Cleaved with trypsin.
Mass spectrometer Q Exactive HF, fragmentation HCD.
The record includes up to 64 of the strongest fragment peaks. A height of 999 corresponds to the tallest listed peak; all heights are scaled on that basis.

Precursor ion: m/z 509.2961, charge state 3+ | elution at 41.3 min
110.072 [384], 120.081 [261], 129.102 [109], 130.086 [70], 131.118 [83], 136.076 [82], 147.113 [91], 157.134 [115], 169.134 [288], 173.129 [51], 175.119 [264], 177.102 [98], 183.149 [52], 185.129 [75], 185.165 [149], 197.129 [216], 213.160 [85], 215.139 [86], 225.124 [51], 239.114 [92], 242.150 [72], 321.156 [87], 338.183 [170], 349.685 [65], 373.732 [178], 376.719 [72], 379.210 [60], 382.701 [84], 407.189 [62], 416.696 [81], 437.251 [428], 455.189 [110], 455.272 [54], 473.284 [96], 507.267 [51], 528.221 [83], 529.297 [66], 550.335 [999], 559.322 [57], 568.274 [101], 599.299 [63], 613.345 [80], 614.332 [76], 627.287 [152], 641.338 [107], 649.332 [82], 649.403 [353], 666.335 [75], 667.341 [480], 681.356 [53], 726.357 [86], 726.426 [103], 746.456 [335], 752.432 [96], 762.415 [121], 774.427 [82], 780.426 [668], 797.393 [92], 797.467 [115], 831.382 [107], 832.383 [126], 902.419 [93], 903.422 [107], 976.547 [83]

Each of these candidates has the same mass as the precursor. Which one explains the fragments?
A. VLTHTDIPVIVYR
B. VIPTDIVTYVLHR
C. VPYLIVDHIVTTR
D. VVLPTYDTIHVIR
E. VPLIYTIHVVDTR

VLTHTDIPVIVYR, choice A. Matches among the b and y ions: 11 for A, 2 for B, 4 for C, 1 for D and 2 for E.

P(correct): 0.99
Peaks accounted for: 110.072: immonium H; 136.076: immonium Y; 169.134: internal-PV-28; 175.119: y1; 185.165: a2; 197.129: internal-PV; 213.160: b2; 215.139: internal-LT; 239.114: internal-TH; 321.156: y2-17; 338.183: y2; 373.732: y6^2+; 437.251: y3; 455.189: internal-THTD; 550.335: y4; 649.332: b6-18; 649.403: y5; 667.341: b6; 746.456: y6; 752.432: a7; 762.415: b7-18; 780.426: b7; 976.547: b9